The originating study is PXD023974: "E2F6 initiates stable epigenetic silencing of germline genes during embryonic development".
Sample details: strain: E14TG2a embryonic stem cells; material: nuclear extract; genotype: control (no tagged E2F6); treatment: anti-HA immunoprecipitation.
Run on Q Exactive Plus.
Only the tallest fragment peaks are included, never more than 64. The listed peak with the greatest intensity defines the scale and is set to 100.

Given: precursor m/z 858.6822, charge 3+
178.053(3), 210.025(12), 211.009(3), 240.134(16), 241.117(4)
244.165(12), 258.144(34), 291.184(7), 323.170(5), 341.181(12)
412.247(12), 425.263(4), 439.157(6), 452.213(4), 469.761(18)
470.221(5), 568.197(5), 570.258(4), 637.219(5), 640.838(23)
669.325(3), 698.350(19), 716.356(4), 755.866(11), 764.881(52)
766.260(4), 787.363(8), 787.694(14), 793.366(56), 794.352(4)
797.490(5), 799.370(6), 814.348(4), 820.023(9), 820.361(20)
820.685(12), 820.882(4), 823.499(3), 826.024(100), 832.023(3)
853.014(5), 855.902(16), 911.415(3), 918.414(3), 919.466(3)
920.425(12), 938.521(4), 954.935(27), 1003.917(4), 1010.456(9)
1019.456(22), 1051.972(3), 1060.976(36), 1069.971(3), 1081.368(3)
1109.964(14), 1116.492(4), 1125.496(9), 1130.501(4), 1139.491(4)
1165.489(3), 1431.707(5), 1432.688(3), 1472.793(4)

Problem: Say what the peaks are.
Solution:
- 240.134: b2-H2O+
- 241.117: b2-NH3+
- 258.144: b2+
- 291.184: y4++
- 341.181: b3-H3PO4+
- 412.247: y6++
- 425.263: y3+
- 439.157: b3+
- 469.761: y7++
- 470.221: b4-H3PO4+
- 568.197: b4+
- 637.219: b5-H3PO4+
- 640.838: y10++
- 698.350: y11++
- 755.866: y12++
- 766.260: b6-H3PO4+
- 826.024: p-H3PO4+++
- 853.014: p-NH3+++
- 855.902: y14++
- 911.415: y15-H2O++
- 920.425: y15++
- 938.521: y7+
- 954.935: y16-H3PO4++
- 1003.917: y16++
- 1019.456: y17-H3PO4++
- 1081.368: b9-H3PO4+
- 1109.964: y18-H3PO4++

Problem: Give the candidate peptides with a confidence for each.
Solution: KET(ph)ES(ph)EAEDDNLDDLERHLR [very high]

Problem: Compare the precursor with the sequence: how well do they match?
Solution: A theoretical m/z of 858.6846 puts the error at -2.8 ppm.

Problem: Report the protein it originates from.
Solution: Serine/arginine repetitive matrix protein 1 (Srrm1, Q52KI8), residues 911 to 930.

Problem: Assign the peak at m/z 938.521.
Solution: The identity of the m/z 938.521 peak is y7+: the last 7 residues (DLERHLR), charge 1+.